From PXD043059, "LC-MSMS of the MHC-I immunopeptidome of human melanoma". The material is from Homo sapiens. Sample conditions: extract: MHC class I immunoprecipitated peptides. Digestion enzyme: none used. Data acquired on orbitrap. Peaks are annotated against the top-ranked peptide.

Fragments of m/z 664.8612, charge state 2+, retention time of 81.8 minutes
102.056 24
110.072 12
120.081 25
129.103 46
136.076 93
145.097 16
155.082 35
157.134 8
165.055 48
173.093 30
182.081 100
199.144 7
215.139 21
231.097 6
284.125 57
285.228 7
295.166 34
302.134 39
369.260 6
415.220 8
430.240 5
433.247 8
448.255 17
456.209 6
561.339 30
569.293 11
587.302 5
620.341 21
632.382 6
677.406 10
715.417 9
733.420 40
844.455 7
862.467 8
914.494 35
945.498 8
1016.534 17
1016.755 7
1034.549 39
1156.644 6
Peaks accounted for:
102.056 → Imm-E
120.081 → Imm-F
136.076 → Imm-Y
145.097 → a2
155.082 → b2-H2O
173.093 → b2
182.081 → y1
215.139 → internal-IT
231.097 → internal-TE
284.125 → b3-H2O
295.166 → y2
302.134 → b3
415.220 → b4
433.247 → internal-FTAL
448.255 → internal-TAKF
569.293 → b6-H2O
587.302 → b6
620.341 → y11-H2O²⁺
844.455 → b8-H2O
862.467 → b8
914.494 → y8
945.498 → b9-H2O
1016.534 → b10-H2O
1034.549 → b10
Call: ATEITAKFTALY
Estimated confidence: high, 99%
Runners-up: nothing close
Mods: none
Theoretical neutral mass: 1327.7024 Da
Mass error: +4.1 ppm
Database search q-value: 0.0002
Protein's organism: Homo sapiens
Stretches of unproven order: A1-T2, T5-A6, K7-F8, T9-A10